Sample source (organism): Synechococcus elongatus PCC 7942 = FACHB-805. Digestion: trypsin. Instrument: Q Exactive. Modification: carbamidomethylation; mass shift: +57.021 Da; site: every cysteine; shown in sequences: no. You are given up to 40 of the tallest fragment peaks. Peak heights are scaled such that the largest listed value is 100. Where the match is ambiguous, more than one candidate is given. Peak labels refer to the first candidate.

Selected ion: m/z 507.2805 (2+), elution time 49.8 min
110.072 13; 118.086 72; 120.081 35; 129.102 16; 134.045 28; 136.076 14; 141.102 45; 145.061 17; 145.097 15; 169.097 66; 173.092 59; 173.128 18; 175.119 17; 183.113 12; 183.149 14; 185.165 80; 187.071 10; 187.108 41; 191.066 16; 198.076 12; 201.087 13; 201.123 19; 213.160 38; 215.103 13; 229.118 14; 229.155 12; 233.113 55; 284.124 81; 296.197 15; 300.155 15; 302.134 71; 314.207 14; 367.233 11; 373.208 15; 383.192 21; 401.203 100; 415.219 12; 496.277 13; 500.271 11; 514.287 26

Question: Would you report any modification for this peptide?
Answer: No, there is none to report.

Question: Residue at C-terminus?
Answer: Valine, V.

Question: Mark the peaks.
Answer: y1 +V at 118.086; y2 +D at 233.113; y4 +PA at 401.203; y5 +V at 500.271; b2 +IV at 213.160; b3 +T at 314.207; b5 +AE at 514.287; y2-H2O at 215.103; y4-H2O at 383.192; b3-H2O at 296.197; b4-H2O at 367.233; b5-H2O at 496.277; a2 at 185.165; int(PA-CO) at 141.102; int(TA-CO) at 145.097; int(PA) at 169.097; int(TA) at 173.092; int(VT-CO) at 173.128; int(VT-H2O) at 183.113; int(AD) at 187.071; int(AE) at 201.087; int(VT) at 201.123; int(EV) at 229.118; int(PAD) at 284.124; int(AEV) at 300.155; int(TAE) at 302.134

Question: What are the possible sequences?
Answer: IVTAEVPADV - confident, 99%

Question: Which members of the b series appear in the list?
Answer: b2, b3 and b5.